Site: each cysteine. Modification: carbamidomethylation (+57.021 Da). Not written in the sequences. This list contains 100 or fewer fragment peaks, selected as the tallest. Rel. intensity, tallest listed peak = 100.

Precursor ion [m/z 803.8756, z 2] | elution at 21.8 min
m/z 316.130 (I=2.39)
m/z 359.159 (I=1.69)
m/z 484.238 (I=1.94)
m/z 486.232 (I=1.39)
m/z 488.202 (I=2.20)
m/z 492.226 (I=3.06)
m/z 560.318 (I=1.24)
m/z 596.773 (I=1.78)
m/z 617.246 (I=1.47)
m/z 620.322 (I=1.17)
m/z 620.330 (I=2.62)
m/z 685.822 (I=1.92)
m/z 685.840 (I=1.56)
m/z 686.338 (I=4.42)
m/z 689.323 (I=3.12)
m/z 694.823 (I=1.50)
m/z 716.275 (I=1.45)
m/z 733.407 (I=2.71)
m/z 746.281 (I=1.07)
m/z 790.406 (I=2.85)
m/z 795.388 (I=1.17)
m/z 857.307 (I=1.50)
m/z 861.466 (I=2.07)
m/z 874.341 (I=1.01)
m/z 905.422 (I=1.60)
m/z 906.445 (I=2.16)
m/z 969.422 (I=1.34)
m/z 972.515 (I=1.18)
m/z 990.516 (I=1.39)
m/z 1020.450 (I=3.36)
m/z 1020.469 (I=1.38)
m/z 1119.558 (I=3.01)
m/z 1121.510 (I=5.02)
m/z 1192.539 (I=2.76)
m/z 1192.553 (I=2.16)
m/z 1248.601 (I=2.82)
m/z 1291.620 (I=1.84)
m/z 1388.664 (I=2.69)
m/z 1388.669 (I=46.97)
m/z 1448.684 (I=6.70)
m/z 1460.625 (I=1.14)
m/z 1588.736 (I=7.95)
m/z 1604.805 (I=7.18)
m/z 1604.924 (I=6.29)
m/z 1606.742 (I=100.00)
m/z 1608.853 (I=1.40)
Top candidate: GTAEEEEQIKDETK
How sure: probable
Elemental formula: C65H107N17O30
Calculated mass: 1605.7370 Da
Share of listed intensity explained: 54%
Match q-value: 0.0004
Source protein: Proline--tRNA ligase (proS, A0A3M7TMM7)
Position in protein: 444-457
Precursor neutral mass: 1605.737 Da
Peptide ends: one end was not made by the enzyme
Fragment assignments: p 1606.742; y12 1448.684; y11++ 689.323; y4 492.226; y9 1119.558; y10 1248.601; y6 733.407; b5 488.202; y7 861.466; b4 359.159; b8-NH3 857.307; b6 617.246; y8 990.516; b9-H2O 969.422; y8-H2O 972.515; y5 620.322; b13 1460.625; b7 746.281; b8 874.341

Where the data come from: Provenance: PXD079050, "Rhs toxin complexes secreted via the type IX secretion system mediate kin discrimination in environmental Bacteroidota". Taxonomy: Chryseobacterium nematophagum. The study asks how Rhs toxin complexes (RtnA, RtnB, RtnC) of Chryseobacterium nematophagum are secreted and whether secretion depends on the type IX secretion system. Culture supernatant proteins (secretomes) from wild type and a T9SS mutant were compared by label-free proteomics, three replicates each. Experimental condition: material: culture supernatant (secreted proteins); time: overnight culture; extract: TCA precipitation. Digested with trypsin. Data were collected on timsTOF HT.